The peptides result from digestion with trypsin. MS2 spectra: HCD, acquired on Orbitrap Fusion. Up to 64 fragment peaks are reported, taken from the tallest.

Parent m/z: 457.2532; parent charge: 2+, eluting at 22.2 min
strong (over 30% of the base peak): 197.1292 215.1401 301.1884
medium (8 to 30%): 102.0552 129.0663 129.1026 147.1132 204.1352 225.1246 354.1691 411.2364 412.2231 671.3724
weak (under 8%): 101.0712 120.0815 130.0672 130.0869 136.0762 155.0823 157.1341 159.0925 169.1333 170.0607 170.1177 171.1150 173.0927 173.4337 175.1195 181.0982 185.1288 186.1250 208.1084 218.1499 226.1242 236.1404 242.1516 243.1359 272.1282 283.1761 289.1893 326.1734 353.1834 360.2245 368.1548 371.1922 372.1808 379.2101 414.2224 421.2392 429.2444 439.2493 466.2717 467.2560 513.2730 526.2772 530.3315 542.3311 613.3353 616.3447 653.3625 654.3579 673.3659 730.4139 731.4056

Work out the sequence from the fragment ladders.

Charge 2+ and m/z 457.2532 put the neutral mass of the precursor at 912.492 Da.

The y ions, taken from the C-terminus, build up from water plus a proton (19.018):
y1 147.1132: +128.0954 = K
y2 204.1352: +57.0220 = G
y3 301.1884: +97.0532 = P
y4 429.2444: +128.0560 = Q
y5 542.3311: +113.0867 = L/I
y6 671.3724: +129.0413 = E
Subtracting the last y ion from MH+: 242.13 = perhaps E + L/I, or K + N (order unknown)

The b series goes from the N-terminus, and its starting value is a proton (1.007):
b2 243.1359: +242.1286 = perhaps E + L/I, or K + N (order unknown)
b3 372.1808: +129.0449 = E

Putting the steps together: <gap 242.1286>ELQPGK. This is not a full sequence. Leu and Ile weigh the same, so both are written L.

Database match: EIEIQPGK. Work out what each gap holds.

242.1286 = EI (calculated 242.127)
The whole peptide comes to 912.492 Da, against 912.492 measured.

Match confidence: 99%
Ion assignments: 101.0712 immonium Q, 102.0552 a1, 129.1026 y1-H2O, 130.0869 y1-NH3, 147.1132 y1, 155.0823 int PG, 186.1250 y2-H2O, 204.1352 y2, 215.1401 a2, 225.1246 b2-H2O, 242.1516 int IQ, 243.1359 b2, 283.1761 y3-H2O, 301.1884 y3, 353.1834 int EIQ-H2O, 354.1691 b3-H2O, 371.1922 int EIQ, 372.1808 b3, 411.2364 y4-H2O, 412.2231 y4-NH3, 429.2444 y4, 467.2560 b4-H2O, 542.3311 y5, 653.3625 y6-H2O, 654.3579 y6-NH3, 671.3724 y6